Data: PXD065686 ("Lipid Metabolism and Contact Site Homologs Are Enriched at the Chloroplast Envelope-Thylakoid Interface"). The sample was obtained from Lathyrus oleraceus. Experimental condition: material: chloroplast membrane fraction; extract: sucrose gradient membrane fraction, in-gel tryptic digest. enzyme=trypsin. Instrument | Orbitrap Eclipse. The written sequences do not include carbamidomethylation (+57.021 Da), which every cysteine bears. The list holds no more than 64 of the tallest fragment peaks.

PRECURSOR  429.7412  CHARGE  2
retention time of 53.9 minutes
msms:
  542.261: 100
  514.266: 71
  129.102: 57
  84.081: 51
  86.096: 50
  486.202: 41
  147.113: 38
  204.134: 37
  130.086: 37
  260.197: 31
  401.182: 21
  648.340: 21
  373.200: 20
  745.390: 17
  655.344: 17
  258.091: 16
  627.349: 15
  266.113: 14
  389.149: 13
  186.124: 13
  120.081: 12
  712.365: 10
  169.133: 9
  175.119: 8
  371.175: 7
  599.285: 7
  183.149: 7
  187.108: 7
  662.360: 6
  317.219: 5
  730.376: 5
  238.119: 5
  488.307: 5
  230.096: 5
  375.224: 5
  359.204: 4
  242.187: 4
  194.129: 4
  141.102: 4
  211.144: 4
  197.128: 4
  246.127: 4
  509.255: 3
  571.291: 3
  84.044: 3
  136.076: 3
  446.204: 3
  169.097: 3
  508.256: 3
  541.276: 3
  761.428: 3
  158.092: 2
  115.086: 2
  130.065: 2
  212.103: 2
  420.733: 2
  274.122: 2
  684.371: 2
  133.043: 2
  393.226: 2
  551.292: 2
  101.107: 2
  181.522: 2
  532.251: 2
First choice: LPCIDIK
Estimated confidence: 0.98
Calculated monoisotopic mass: 857.4681 Da
Source protein: Vacuolar protein sorting-associated protein 13 VPS13 adaptor binding domain-containing protein (KIW84_042736, A0A9D4XGB1)
Protein positions: 1702-1708
Organism: Pisum sativum
Order taken from the database: none
Fragment assignments:
ion	m/z
K-NH3 immonium	84.081
L/I immonium	86.096
K immonium	101.107
y_1-H2O	129.102
y_1-NH3	130.086
C(cam) immonium	133.043
y_1	147.113
a_2	183.149
b_2	211.144
y_2-H2O	242.187
y_2	260.197
b_3	371.175
y_6++	373.200
y_3	375.224
internal CID	389.149
precursor-H2O++	420.733
internal PCID	486.202
y_4	488.307
a_5	571.291
b_5	599.285
y_5	648.340
a_6	684.371
b_6	712.365
y_6	745.390